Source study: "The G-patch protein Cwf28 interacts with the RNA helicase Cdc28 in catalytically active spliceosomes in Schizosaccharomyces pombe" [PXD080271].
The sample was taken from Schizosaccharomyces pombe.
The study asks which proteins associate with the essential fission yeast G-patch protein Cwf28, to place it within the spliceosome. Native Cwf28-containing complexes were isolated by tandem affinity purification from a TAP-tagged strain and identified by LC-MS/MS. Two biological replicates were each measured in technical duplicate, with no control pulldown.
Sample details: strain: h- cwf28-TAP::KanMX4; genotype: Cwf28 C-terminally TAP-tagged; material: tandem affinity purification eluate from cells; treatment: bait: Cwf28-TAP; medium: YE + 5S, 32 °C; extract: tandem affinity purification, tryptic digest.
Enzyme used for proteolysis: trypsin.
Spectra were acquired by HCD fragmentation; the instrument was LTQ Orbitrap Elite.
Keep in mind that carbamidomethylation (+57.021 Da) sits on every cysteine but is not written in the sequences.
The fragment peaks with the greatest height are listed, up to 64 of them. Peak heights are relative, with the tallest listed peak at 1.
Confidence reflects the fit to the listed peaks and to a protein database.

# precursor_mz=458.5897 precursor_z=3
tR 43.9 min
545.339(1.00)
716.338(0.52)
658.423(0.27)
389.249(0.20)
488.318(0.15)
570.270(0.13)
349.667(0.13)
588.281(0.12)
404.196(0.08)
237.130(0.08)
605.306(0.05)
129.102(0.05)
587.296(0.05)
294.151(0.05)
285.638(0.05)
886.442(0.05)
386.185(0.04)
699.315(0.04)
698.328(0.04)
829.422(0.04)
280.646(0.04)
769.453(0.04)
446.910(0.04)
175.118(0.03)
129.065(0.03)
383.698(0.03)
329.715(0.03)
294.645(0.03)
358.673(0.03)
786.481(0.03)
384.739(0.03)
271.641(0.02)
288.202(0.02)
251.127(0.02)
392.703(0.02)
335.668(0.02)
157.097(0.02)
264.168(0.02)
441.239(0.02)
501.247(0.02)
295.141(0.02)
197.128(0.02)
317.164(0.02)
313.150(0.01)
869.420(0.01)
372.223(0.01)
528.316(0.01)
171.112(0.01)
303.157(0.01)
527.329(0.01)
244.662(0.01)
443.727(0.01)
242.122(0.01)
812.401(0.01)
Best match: KGMSPSQIGVTLR - 99%
Elemental formula: C58H104N18O18S | Theoretical neutral mass: 1372.7497 Da | Intensity explained: 88% | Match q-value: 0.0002 | From protein: Small ribosomal subunit protein uS15 (rps13, P28189) | Residues: 43-55 | Taxon: Schizosaccharomyces pombe | Measured neutral mass: 1372.747 Da
Marked peaks:
175.118,y1
288.202,y2
389.249,y3
488.318,y4
244.662,y4++
545.339,y5
658.423,y6
329.715,y6++
786.481,y7
317.164,b3
404.196,b4
501.247,b5
251.127,b5++
588.281,b6
294.645,b6++
716.338,b7
358.673,b7++
829.422,b8
886.442,b9
443.727,b9++
372.223,y3-NH3
527.329,y5-H2O
528.316,y5-NH3
264.168,y5-H2O++
769.453,y7-NH3
384.739,y7-H2O++
386.185,b4-H2O
242.122,b5-H2O++
570.270,b6-H2O
285.638,b6-H2O++
698.328,b7-H2O
699.315,b7-NH3
349.667,b7-H2O++
812.401,b8-NH3
869.420,b9-NH3
129.102,int. GV-CO
157.097,int. GV
171.112,int. IG
295.141,int. PSQ-H2O
313.150,int. PSQ